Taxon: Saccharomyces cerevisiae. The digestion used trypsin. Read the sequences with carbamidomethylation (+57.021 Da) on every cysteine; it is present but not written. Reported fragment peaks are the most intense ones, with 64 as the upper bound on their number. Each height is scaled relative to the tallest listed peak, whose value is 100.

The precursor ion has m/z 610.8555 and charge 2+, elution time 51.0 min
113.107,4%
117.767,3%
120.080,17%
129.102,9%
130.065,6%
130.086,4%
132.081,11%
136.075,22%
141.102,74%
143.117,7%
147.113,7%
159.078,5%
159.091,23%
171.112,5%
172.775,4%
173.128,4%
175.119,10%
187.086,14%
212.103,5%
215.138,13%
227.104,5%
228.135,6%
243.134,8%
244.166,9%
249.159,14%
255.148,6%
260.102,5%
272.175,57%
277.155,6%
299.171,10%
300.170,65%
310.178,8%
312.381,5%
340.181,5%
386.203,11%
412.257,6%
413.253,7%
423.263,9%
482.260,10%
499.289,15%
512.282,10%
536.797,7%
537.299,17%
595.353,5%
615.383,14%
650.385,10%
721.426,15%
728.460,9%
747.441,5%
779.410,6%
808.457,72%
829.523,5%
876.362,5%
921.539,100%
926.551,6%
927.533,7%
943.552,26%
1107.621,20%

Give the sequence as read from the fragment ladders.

The precursor's neutral mass is 1219.696 Da, given m/z 610.8555 and charge 2+.

Stepping through the y ions from the C-terminus, beginning from water plus a proton (19.018):
y1 147.113: +128.095 = K
y2 310.178: +163.065 = Y
y3 423.263: +113.085 = L/I
y4 537.299: +114.036 = N
y5 650.385: +113.086 = L/I
y6 721.426: +71.041 = A
y7 808.457: +87.031 = S
y8 921.539: +113.082 = L/I
y9 1107.621: +186.082 = W
What remains between the final y ion and the whole peptide (MH+)? 113.08 = L/I

b ions: N-terminus first, starting mass one proton (1.007):
b2 300.170: +299.163 = maybe L/I + W; order not shown
b3 413.253: +113.083 = L/I

Calculated mass 1219.696 Da; matched peptide IWLSALNLYK. These steps cannot tell L from I.

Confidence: 0.99
Ions assigned: 129.102 = y1-H2O+, 130.086 = y1-NH3+, 136.075 = Y immonium, 147.113 = y1+, 159.091 = W immonium, 228.135 = internal-LN, 249.159 = internal-LY-CO, 272.175 = a2+, 277.155 = internal-LY, 299.171 = internal-ALN, 300.170 = b2+, 310.178 = y2+, 386.203 = internal-SALN, 412.257 = internal-ALNL, 413.253 = b3+, 423.263 = y3+, 537.299 = y4+, 650.385 = y5+, 721.426 = y6+, 808.457 = y7+, 921.539 = y8+, 1107.621 = y9+